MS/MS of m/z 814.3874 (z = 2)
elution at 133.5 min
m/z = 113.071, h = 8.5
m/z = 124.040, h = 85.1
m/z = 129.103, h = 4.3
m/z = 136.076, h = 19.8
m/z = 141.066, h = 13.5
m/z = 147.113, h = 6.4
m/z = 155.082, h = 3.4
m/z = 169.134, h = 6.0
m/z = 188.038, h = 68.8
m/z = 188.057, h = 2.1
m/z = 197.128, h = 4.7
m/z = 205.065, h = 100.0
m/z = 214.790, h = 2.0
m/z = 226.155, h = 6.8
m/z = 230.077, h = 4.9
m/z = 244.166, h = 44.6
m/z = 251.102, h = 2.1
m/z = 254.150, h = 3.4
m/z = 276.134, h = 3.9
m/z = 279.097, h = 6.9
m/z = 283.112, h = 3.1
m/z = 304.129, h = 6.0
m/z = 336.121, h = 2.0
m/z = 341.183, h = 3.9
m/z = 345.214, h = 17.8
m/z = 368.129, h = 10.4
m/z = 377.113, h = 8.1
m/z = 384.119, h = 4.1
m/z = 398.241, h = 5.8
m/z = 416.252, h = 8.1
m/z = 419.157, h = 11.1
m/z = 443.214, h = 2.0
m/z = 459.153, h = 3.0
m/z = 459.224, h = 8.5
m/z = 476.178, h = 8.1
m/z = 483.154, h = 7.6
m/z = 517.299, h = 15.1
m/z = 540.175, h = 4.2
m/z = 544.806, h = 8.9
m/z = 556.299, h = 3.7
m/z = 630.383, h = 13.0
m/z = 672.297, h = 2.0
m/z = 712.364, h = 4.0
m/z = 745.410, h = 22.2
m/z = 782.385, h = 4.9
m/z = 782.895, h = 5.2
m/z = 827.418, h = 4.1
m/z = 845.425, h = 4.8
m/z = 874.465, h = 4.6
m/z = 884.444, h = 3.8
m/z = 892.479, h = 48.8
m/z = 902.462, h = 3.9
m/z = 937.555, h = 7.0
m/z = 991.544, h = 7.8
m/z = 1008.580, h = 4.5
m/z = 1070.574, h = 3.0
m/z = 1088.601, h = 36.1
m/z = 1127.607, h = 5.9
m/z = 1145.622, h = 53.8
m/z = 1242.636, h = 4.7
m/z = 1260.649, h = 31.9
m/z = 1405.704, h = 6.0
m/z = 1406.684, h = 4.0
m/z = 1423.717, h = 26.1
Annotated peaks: y(1)-H2O 129.103 | immonium Y 136.076 | b(2)-CH4SO 141.066 | y(1) 147.113 | internal GP 155.082 | internal PV-CO 169.134 | internal PV 197.128 | b(2) 205.065 | y(2)-H2O 226.155 | y(2) 244.166 | internal YD-CO 251.102 | internal GPV 254.150 | internal YD 279.097 | b(3)-CH4SO 304.129 | internal YDG 336.121 | y(3) 345.214 | b(3) 368.129 | y(4)-H2O 398.241 | y(4) 416.252 | b(4)-CH4SO 419.157 | internal PVFD 459.224 | b(5)-CH4SO 476.178 | b(4) 483.154 | y(5) 517.299 | b(5) 540.175 | y(10)²⁺ 544.806 | y(6) 630.383 | b(7)-CH4SO 672.297 | y(13)²⁺ 712.364 | y(7) 745.410 | parent-CH4SO²⁺ 782.385 | y(8)-H2O 874.465 | y(8) 892.479 | y(9) 991.544 | y(10) 1088.601 | y(11)-H2O 1127.607 | y(11) 1145.622 | y(12)-H2O 1242.636 | y(12) 1260.649 | y(13)-H2O 1405.704 | y(13)-NH3 1406.684 | y(13) 1423.717
Best hit: GM[Oxidation]YDGPVFDLTATPK (99%)
Mods: oxidation on M2
Theoretical neutral mass: 1626.7600 Da
Measured neutral mass: 1626.760 Da

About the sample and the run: Sample details: organism: Gallus gallus; fraction: high-pH fraction 7. Enzymatic digestion was performed using trypsin. Spectra were acquired by HCD fragmentation; the instrument was Q Exactive.